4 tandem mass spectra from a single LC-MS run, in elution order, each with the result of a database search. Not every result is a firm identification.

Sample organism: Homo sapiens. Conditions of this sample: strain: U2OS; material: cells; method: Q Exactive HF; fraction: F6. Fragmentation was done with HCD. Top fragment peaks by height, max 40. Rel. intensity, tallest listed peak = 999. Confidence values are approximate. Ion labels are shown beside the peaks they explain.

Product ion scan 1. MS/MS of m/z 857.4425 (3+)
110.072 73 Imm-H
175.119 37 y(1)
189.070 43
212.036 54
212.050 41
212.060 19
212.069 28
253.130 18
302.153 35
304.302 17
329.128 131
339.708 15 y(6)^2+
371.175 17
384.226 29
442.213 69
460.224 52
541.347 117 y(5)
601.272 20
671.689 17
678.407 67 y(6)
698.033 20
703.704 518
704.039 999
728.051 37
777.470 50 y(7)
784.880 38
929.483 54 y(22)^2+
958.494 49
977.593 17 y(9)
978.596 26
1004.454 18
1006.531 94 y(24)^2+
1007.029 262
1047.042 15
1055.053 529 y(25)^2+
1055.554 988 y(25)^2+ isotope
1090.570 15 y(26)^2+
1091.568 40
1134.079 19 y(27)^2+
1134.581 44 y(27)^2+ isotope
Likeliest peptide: (carb)-M(ox)LSAPPGPGGGGGGAGGGAQSLVHPGLVR 0.90

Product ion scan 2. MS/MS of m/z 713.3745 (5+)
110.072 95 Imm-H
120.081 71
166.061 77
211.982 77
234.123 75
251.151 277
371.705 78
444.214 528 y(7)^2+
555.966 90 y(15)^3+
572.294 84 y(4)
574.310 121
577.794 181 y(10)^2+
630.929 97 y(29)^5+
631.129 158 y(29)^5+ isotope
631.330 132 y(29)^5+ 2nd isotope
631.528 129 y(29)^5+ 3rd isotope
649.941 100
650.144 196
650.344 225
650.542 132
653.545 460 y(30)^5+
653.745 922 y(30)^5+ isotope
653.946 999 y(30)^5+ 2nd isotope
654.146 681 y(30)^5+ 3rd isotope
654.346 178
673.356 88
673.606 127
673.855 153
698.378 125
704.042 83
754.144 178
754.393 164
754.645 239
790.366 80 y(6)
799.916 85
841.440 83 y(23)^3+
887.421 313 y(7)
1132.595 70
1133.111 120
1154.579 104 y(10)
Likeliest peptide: (ac)-TRLHSVHPASLDGHLPHPSLITPGLPSMHYPR 0.60

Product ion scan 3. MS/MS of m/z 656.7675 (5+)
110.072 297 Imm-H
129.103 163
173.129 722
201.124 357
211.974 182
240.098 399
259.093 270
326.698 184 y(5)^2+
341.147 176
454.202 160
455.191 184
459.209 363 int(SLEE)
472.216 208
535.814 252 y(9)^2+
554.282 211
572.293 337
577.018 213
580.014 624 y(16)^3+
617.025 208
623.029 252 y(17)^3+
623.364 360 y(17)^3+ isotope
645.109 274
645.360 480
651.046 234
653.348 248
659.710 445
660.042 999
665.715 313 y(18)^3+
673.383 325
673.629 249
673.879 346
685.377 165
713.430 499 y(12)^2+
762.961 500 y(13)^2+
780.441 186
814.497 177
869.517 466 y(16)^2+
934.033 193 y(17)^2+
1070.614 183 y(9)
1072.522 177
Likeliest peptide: (carb)-C(cam)LRSLEEILKQEGGVVINKPIAHHLLNR 0.90

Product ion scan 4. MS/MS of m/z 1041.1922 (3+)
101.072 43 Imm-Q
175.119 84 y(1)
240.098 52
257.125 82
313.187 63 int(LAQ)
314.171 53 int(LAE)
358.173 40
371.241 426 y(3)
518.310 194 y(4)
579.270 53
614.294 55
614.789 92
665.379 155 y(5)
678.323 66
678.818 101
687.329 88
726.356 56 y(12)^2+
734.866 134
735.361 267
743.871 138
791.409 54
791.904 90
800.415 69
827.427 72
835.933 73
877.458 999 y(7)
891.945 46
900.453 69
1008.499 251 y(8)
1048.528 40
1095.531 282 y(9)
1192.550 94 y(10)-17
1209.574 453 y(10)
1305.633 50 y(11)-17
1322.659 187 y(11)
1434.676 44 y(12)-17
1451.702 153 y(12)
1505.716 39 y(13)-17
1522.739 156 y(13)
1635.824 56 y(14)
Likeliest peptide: MN(deam)IKENKAMLAQLLAELNSMPDFFPVR 0.40 or MNIKEN(deam)KAMLAQLLAELNSMPDFFPVR 0.25 or MNIKENKAMLAQ(deam)LLAELNSMPDFFPVR 0.15 or MNIKENKAMLAQLLAELNSMPDFFPVR as its M+1 isotope 0.10